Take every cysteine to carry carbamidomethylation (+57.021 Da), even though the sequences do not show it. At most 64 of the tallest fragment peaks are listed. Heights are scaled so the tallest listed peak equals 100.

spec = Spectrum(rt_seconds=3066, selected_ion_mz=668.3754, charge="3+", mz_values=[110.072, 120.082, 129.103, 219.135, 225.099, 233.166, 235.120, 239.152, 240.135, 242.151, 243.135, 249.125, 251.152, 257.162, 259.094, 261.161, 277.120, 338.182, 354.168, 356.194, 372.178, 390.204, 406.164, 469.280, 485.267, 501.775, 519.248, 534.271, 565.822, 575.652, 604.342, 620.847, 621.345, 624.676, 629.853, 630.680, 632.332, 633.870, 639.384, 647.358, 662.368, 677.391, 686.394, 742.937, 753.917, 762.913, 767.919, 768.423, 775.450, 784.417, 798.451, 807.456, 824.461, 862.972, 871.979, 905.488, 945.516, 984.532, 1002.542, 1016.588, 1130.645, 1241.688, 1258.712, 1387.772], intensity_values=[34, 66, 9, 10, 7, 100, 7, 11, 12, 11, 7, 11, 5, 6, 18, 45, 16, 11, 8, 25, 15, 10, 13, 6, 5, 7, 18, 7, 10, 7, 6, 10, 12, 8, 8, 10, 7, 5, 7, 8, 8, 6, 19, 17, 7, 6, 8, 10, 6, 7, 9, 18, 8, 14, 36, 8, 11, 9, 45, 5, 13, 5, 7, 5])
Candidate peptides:
#1 LFEELLQKPHEGIIHSL [high]
Modifications: none
Chemical formula: C93H147N23O26
Calculated monoisotopic mass: 2002.0888 Da
Precursor mass error: +7.8 ppm
Bond coverage: 14 of 16
Protein match: FHF complex subunit HOOK-interacting protein 2B (FHIP2B, Q86V87)
Protein positions: 455-471
Precursor neutral mass: 2002.104 Da
Ion assignments: y(2) = 219.135, y(3) = 356.194, y(4) = 469.280, y(6) = 639.384, y(7) = 768.423, y(8) = 905.488, y(9) = 1002.542, y(9)²⁺ = 501.775, y(10) = 1130.645, y(10)²⁺ = 565.822, y(11)²⁺ = 629.853, y(12)²⁺ = 686.394, y(13)²⁺ = 742.937, y(14)²⁺ = 807.456, y(15)²⁺ = 871.979, y(16)²⁺ = 945.516, y(16)³⁺ = 630.680, b(2) = 261.161, b(3) = 390.204, b(4) = 519.248, b(5) = 632.332, b(13)²⁺ = 767.919, b(14)²⁺ = 824.461, y(3)-H2O = 338.182, y(11)-H2O²⁺ = 620.847, y(11)-NH3²⁺ = 621.345, y(12)-H2O²⁺ = 677.391, y(14)-H2O²⁺ = 798.451, y(15)-H2O²⁺ = 862.972, a(2) = 233.166, p-H2O³⁺ = 662.368, int(HS) = 225.099, int(PH) = 235.120, int(LQ) = 242.151, int(EL) = 243.135, int(FE-CO) = 249.125, int(IH) = 251.152, int(QK) = 257.162, int(EE) = 259.094, int(FE) = 277.120, int(EEL-H2O) = 354.168, int(EEL) = 372.178, int(FEE) = 406.164, int(PHEGI) = 534.271, int(PHEGII) = 647.358, imm H = 110.072, imm F = 120.082

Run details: The sample material stems from Homo sapiens. Ion dissociation was performed by HCD.